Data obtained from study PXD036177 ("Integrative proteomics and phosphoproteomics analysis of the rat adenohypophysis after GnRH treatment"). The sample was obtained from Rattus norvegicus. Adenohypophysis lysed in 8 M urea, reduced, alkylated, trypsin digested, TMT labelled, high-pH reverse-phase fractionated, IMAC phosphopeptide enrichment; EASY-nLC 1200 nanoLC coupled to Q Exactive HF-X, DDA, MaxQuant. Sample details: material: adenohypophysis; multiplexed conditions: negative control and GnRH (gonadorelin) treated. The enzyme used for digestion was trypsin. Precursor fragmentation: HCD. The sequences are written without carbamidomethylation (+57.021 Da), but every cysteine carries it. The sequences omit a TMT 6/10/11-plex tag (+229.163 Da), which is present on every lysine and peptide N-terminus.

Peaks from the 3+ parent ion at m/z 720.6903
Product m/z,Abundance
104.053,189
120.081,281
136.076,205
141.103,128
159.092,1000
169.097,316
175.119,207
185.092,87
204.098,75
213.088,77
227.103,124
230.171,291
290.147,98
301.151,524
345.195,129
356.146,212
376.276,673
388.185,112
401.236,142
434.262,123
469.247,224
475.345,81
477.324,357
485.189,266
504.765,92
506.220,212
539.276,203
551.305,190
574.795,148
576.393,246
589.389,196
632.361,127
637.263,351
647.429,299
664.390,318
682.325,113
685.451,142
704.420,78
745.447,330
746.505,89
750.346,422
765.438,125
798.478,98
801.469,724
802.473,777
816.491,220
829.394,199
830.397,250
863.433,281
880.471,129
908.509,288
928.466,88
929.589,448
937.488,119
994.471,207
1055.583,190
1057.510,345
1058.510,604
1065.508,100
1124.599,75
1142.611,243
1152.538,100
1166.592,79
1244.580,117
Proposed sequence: SSFLTDGASAMLIMSEDR (confidence 99%)
Modified residues: only the fixed ones | Chemical formula: C88[13C]4H151N22[15N]O32S2 | Calculated mass: 2159.0441 Da | Mass error: +2.3 ppm | Intensity explained: 24% | Bond coverage: 14 of 17 | Protein: Trifunctional enzyme subunit beta, mitochondrial (Hadhb, Q60587) | Location: 309-326 | Measured neutral mass: 2159.049 Da | Cleavage: one end was not made by the enzyme | Residues whose order the peaks leave open: S1-F3, S15-E16
Annotation: 104.053 -> imm M, 120.081 -> imm F, 175.119 -> y(1), 230.171 -> intact tag, 290.147 -> y(2), 506.220 -> y(4), 551.305 -> b(3), 637.263 -> y(5), 664.390 -> b(4), 750.346 -> y(6), 765.438 -> b(5), 863.433 -> y(7), 880.471 -> b(6), 937.488 -> b(7), 994.471 -> y(8), 1065.508 -> y(9), 1152.538 -> y(10), 1166.592 -> b(10)